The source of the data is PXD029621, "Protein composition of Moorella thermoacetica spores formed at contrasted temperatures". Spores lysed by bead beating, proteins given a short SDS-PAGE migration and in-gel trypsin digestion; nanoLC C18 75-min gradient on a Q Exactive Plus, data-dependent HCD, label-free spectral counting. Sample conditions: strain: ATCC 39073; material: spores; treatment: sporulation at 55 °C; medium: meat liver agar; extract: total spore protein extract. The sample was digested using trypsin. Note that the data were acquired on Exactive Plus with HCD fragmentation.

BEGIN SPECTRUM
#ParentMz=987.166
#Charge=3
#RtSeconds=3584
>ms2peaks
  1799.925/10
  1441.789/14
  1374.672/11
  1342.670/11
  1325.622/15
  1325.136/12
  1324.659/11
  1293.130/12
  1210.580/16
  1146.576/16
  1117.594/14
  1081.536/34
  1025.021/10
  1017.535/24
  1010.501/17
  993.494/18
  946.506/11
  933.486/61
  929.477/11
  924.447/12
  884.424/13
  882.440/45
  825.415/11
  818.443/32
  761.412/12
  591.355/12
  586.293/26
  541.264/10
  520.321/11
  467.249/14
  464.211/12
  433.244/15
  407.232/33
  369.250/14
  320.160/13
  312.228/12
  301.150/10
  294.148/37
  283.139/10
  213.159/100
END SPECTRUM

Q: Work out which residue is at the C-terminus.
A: K, that is, lysine.

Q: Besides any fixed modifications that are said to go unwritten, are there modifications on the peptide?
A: Yes, record oxidation on M23 and oxidation on M27.

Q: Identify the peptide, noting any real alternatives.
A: IVVGYTYDGKPVTAGDLEAQGSM[Oxidation]ALLM[Oxidation]K
Probability: 99%

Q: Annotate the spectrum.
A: 213.16 = b2, 882.44 = y8, 294.15 = y2, 1081.54 = y10, 407.23 = y3, 818.44 = y8-CH4SO, 1017.54 = y10-CH4SO, 1010.50 = y9, 1146.58 = y11-CH4SO, 1210.58 = y11, 369.25 = b4, 320.16 = internal-VGY, 464.21 = internal-YDGK, 312.23 = b3, 591.36 = y5, 520.32 = y4, 825.42 = y7, 946.51 = y9-CH4SO, 1025.02 = y20 2+, 541.26 = internal-PVTAGD, 1799.93 = y18-CH4SO, 301.15 = internal-DGK

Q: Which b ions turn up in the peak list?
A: b2, b3 and b4.

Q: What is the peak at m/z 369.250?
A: The m/z 369.250 peak is b4, meaning the first 4 residues (IVVG), charge 1+.

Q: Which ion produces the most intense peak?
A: The peak at m/z 213.159 is assigned to b2, which represents the first 2 residues (IV), charge 1+.